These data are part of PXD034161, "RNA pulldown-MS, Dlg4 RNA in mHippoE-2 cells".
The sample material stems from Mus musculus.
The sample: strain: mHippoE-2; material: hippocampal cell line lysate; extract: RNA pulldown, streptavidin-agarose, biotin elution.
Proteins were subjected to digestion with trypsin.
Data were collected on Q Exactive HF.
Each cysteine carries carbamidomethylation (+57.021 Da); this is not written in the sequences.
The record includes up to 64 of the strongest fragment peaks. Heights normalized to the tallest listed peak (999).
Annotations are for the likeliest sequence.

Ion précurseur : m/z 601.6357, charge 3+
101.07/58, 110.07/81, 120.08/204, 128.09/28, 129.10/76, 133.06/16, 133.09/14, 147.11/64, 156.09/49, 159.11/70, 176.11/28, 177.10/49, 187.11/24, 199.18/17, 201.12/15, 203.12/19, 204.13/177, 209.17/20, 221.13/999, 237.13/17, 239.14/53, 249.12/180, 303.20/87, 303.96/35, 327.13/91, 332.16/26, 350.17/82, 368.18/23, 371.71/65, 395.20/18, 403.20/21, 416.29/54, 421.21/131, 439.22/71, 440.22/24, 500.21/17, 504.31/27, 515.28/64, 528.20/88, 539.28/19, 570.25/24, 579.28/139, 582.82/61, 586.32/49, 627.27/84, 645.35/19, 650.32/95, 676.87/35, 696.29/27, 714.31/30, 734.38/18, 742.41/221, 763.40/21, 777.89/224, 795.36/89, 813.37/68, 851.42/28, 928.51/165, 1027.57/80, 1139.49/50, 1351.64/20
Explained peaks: 147.11 (y1 +K), 204.13 (y2 +G), 303.20 (y3 +V), 416.29 (y4 +I), 645.35 (y6 +ND), 742.41 (y7 +P), 371.71 (y7(2+)), 928.51 (y9 +SV), 1027.57 (y10 +V), 582.82 (y11(2+) +H), 676.87 (y13(2+) +ST), 734.38 (y14(2+) +D), 777.89 (y15(2+) +S), 851.42 (y16(2+) +F), 249.12 (b2 +TF), 129.10 (y1-H2O), 187.11 (y2-NH3), 221.13 (a2), 237.13 (internal HV), 327.13 (internal PND), 440.22 (internal PNDI), 539.28 (internal PNDIV), 110.07 (immonium H), 120.08 (immonium F)
Candidate: TFSDSTHVSVPNDIVGK (99%)
Molecular formula: C78H123N21O28
Error: +0.3 ppm
Share of listed intensity explained: 63%
Bond coverage: 13 of 16
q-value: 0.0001